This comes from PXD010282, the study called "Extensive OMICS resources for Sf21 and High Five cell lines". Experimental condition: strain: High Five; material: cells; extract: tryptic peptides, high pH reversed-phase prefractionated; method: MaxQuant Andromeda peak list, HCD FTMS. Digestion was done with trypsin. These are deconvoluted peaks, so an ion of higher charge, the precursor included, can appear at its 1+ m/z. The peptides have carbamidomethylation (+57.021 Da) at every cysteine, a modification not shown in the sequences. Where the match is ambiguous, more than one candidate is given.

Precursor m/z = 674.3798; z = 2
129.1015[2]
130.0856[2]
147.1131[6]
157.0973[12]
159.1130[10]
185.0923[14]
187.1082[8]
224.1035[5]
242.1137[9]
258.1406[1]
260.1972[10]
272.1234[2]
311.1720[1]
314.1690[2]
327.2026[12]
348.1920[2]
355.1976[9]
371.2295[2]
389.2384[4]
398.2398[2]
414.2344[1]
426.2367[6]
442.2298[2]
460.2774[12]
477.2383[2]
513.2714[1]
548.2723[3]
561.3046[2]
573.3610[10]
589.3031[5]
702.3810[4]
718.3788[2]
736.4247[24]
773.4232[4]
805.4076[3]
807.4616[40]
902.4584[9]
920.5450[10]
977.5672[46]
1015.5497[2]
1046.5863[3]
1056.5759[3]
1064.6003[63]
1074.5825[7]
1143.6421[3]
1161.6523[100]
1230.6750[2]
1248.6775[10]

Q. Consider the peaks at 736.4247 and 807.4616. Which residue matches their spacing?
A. A gap of 71.0369 fits alanine (A), residue mass 71.0371.

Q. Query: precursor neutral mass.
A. 1346.745 Da, from (m/z − 1.00728) × 2.

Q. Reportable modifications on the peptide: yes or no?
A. Modifications to report: none.

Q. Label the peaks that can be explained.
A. 129.1015 is y1-H2O; 130.0856 is y1-NH3; 147.1131 is y1; 157.0973 is internal SP-CO; 159.1130 is a2; 185.0923 is internal SP; 187.1082 is b2; 224.1035 is internal PSG-H2O; 242.1137 is internal PSG; 260.1972 is y2; 272.1234 is internal SPS; 314.1690 is internal LAE; 348.1920 is internal LAY; 355.1976 is internal PSGL; 371.2295 is y3-H2O; 389.2384 is y3; 426.2367 is internal PSGLA; 460.2774 is y4; 477.2383 is internal YLAE; 573.3610 is y5; 736.4247 is y6; 807.4616 is y7; 920.5450 is y8; 977.5672 is y9; 1046.5863 is y10-H2O; 1064.6003 is y10; 1143.6421 is y11-H2O; 1161.6523 is y11; 1230.6750 is y12-H2O; 1248.6775 is y12

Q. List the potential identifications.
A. VSPSGLAYLAELK
How sure: 99%

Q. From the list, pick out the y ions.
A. y1, y2, y3, y4, y5, y6, y7, y8, y9, y10, y11 and y12.